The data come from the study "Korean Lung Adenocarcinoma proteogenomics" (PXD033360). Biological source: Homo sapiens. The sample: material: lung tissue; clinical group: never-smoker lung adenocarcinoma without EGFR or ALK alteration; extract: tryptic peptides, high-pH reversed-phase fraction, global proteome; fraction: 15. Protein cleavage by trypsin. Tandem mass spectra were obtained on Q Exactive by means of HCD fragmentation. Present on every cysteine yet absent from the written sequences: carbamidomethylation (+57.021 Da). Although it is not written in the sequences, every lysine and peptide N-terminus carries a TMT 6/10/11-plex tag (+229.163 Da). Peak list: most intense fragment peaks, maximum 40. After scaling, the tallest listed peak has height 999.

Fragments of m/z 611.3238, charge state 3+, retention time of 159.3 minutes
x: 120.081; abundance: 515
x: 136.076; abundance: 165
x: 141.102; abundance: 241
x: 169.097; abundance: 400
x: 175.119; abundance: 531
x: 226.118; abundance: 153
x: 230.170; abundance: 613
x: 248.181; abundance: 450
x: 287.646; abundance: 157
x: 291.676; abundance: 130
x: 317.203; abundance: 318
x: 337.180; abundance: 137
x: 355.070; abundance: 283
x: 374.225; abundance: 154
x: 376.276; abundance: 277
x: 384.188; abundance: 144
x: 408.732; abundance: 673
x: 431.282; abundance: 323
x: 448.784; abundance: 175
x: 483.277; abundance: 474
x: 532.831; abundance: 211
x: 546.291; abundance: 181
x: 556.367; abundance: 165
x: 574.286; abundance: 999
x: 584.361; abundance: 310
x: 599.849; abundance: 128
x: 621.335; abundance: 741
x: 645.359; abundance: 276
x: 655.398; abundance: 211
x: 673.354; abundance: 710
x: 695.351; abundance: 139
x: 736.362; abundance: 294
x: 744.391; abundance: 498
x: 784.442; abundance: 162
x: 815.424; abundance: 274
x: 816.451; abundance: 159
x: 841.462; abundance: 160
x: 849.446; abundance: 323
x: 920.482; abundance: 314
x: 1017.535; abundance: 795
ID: SPCVAAPALDAFVER, probability 0.99
Modifications: only the fixed ones
Share of listed intensity explained: 60%
Bond coverage: 10 of 14
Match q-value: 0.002
Protein match: Potassium channel subfamily K member 6 (KCNK6, Q9Y257)
Location: 51-65
Species: Homo sapiens
Observed mass: 1830.950 Da
Residues whose order the peaks leave open: P2-C3, A11-E14
Fragment ions:
120.08 → immonium F
141.10 → int(AP-CO)
169.10 → int(AP)
175.12 → y1
230.17 → tag ion
317.20 → b1
546.29 → a3
574.29 → b3
621.34 → y5
645.36 → a4
673.35 → b4
736.36 → y6
744.39 → b5
815.42 → b6
849.45 → y7
920.48 → y8
1017.54 → y9